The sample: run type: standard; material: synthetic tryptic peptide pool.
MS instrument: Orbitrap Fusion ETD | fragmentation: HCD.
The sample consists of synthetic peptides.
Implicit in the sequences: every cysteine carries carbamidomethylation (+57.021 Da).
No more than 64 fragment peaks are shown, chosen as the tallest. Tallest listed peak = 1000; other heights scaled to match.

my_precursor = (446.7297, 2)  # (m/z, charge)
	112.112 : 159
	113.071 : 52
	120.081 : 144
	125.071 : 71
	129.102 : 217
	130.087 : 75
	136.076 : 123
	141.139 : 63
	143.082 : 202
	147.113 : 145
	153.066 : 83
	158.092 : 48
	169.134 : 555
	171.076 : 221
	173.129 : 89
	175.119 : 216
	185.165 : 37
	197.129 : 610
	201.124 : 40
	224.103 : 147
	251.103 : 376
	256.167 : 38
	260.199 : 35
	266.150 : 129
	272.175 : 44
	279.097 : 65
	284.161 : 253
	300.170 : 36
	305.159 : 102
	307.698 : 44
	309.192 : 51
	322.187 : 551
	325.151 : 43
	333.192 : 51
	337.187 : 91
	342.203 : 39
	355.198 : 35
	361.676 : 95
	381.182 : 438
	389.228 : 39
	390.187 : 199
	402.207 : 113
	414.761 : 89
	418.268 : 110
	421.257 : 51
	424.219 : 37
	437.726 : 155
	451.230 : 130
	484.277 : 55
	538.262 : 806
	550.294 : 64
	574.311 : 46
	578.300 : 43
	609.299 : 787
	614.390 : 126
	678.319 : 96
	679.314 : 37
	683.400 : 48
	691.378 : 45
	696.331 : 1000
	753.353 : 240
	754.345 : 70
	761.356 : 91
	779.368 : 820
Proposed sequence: [Delta:H(2)C(2)]-LGSASEFR
Reliability: less likely, 30%
Alternative assignments: none in contention
Observed mass: 891.445 Da
Identified fragments: a(1)+ (112.112); Imm-F (120.081); y(1)-NH3+ (158.092); a(2)+ (169.134); y(1)+ (175.119); b(2)+ (197.129); a(3)+ (256.167); b(3)-H2O+ (266.150); b(3)+ (284.161); y(2)+ (322.187); b(4)-H2O+ (337.187); b(4)+ (355.198); b(5)-H2O+ (424.219); prec-H2O++ (437.726); y(3)+ (451.230); y(4)+ (538.262); y(5)+ (609.299); y(6)-H2O+ (678.319); y(6)+ (696.331); y(7)+ (753.353)